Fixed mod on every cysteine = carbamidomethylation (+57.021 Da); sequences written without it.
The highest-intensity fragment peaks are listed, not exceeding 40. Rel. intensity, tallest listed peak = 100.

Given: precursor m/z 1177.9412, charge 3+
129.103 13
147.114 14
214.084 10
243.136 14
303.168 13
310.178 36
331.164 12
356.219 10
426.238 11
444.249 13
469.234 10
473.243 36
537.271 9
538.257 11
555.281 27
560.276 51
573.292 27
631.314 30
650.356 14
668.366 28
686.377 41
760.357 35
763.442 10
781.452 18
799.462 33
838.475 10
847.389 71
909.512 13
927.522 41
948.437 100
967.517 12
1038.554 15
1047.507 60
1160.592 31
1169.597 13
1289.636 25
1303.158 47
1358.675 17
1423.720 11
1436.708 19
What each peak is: 147.114 -> y1 +K, 310.178 -> y2 +Y, 473.243 -> y3 +Y, 560.276 -> y4 +S, 631.314 -> y5 +A, 760.357 -> y6 +E, 847.389 -> y7 +S, 948.437 -> y8 +T, 1047.507 -> y9 +V, 1160.592 -> y10 +L, 1289.636 -> y11 +E, 1436.708 -> y12 +F, 1303.158 -> y22 2+, 1423.720 -> y24 2+ +LQ, 331.164 -> b4, 444.249 -> b5 +L, 573.292 -> b6 +E, 686.377 -> b7 +I, 799.462 -> b8 +L, 927.522 -> b9 +Q, 129.103 -> y1-H2O, 1358.675 -> y23-NH3 2+, 214.084 -> b3-H2O, 426.238 -> b5-H2O, 555.281 -> b6-H2O, 668.366 -> b7-H2O, 781.452 -> b8-H2O, 909.512 -> b9-H2O, 303.168 -> a4, 243.136 -> LE internal, 356.219 -> LEI internal, 469.234 -> PEEI internal
Match: SSGVLEILQPEEIKLQEAMFELVTSEASYYK (confident, 99%)
Modified residues: none; Molecular formula: C159H251N35O53S; Explained intensity: 91%; Backbone bonds with an ion: 18 of 30; Source protein: Ephexin-1 (NGEF, Q8N5V2); Position in protein: 260-290; Residues whose order the peaks leave open: S1-V4, P10-M19

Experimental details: The specimen is from Homo sapiens. Enzyme used for proteolysis: trypsin. Fragmentation mode: HCD.